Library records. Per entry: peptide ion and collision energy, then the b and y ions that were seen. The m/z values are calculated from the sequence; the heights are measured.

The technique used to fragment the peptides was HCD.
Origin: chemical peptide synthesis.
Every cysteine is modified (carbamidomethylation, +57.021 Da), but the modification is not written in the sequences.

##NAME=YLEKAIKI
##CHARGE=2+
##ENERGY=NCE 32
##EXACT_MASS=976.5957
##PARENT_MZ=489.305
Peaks
132.102 , 370 [y1]
260.197 , 679 [y2]
277.155 , 659 [b2]
286.710 , 20 [y5^2]
351.231 , 70 [y6^2]
373.281 , 160 [y3]
406.197 , 170 [b3]
407.773 , 290 [y7^2]
423.758 , 80 [b7^2]
444.318 , 210 [y4]
534.292 , 160 [b4]
572.413 , 350 [y5]
605.329 , 589 [b5]
701.456 , 999 [y6]
718.413 , 480 [b6]
814.540 , 350 [y7]
846.508 , 50 [b7]

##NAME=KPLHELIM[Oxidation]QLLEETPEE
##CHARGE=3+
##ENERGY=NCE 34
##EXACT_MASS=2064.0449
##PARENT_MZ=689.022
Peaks
148.060 , 519 [y1]
226.155 , 30 [b2]
277.103 , 110 [y2]
339.239 , 30 [b3]
359.716 , 10 [b6^2]
374.156 , 999 [y3]
416.258 , 30 [b7^2]
475.203 , 60 [y4]
476.298 , 50 [b4]
489.776 , 120 [b8^2]
553.805 , 500 [b9^2]
605.341 , 30 [b5]
610.347 , 509 [b10^2]
666.889 , 260 [b11^2]
718.425 , 100 [b6]
731.410 , 170 [b12^2]
795.932 , 110 [b13^2]
831.509 , 150 [b7]
846.455 , 60 [b14^2]
978.544 , 80 [b8]
1106.603 , 80 [b9]
1219.687 , 90 [b10]
1332.771 , 40 [b11]

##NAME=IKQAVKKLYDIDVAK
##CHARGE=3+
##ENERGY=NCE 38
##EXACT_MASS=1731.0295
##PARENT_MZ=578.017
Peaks
147.113 , 939 [y1]
218.150 , 999 [y2]
242.186 , 350 [b2]
317.218 , 589 [y3]
370.245 , 250 [b3]
398.774 , 80 [b7^2]
432.245 , 360 [y4]
441.282 , 50 [b4]
532.803 , 60 [y9^2]
536.847 , 20 [b9^2]
545.329 , 390 [y5]
594.361 , 100 [b10^2]
596.850 , 130 [y10^2]
646.385 , 20 [y11^2]
660.356 , 330 [y6]
668.445 , 120 [b6]
681.903 , 110 [y12^2]
708.417 , 70 [b12^2]
745.932 , 100 [y13^2]
796.540 , 80 [b7]
809.980 , 80 [y14^2]
823.420 , 470 [y7]
936.504 , 430 [y8]
1064.599 , 280 [y9]
1192.694 , 120 [y10]
1291.762 , 30 [y11]
1362.799 , 20 [y12]

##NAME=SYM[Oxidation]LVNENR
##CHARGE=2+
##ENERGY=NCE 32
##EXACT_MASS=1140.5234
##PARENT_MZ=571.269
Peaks
175.119 , 61 [y1]
251.103 , 194 [b2]
289.162 , 204 [y2]
398.138 , 377 [b3]
418.204 , 122 [y3]
446.221 , 92 [y7^2]
511.222 , 92 [b4]
532.247 , 816 [y4]
631.316 , 856 [y5]
744.400 , 999 [y6]
891.435 , 387 [y7]

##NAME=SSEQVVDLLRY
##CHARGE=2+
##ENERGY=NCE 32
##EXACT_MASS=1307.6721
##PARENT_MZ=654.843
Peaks
175.071 , 180 [b2]
182.081 , 30 [y1]
304.114 , 140 [b3]
338.182 , 260 [y2]
389.727 , 10 [y6^2]
432.173 , 350 [b4]
451.266 , 200 [y3]
531.241 , 140 [b5]
564.350 , 450 [y4]
630.309 , 10 [b6]
679.377 , 619 [y5]
778.446 , 999 [y6]
877.514 , 509 [y7]
1005.573 , 210 [y8]
1134.615 , 70 [y9]

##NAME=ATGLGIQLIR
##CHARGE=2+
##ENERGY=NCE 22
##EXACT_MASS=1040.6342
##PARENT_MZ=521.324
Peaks
173.092 , 280 [b2]
175.119 , 120 [y1]
230.114 , 120 [b3]
288.203 , 100 [y2]
321.719 , 10 [y5^2]
343.198 , 270 [b4]
350.229 , 20 [y6^2]
400.219 , 80 [b5]
401.287 , 100 [y3]
406.771 , 70 [y7^2]
435.282 , 280 [y8^2]
485.806 , 190 [y9^2]
513.303 , 120 [b6]
529.346 , 410 [y4]
641.362 , 30 [b7]
642.430 , 170 [y5]
699.451 , 999 [y6]
754.446 , 30 [b8]
812.535 , 70 [y7]
867.530 , 40 [b9]
869.557 , 400 [y8]

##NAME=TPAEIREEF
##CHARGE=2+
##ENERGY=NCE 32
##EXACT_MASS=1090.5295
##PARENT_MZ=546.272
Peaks
166.086 , 140 [y1]
199.108 , 180 [b2]
270.145 , 90 [b3]
399.187 , 50 [b4]
463.733 , 40 [b8^2]
495.748 , 999 [y8^2]
580.273 , 140 [y4]
693.357 , 410 [y5]
797.415 , 40 [b7]
822.399 , 569 [y6]
893.436 , 999 [y7]
926.458 , 40 [b8]
990.489 , 220 [y8]

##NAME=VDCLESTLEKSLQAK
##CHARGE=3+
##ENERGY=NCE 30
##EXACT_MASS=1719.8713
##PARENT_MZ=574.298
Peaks
147.113 , 160 [y1]
215.103 , 270 [b2]
218.150 , 120 [y2]
346.208 , 20 [y3]
375.133 , 140 [b3]
458.777 , 20 [y8^2]
459.293 , 30 [y4]
509.301 , 30 [y9^2]
546.325 , 130 [y5]
552.817 , 220 [y10^2]
617.338 , 509 [y11^2]
673.880 , 599 [y12^2]
753.895 , 779 [y13^2]
803.462 , 140 [y7]
811.409 , 999 [y14^2]
916.546 , 100 [y8]
1017.594 , 90 [y9]
1104.626 , 200 [y10]
1233.668 , 160 [y11]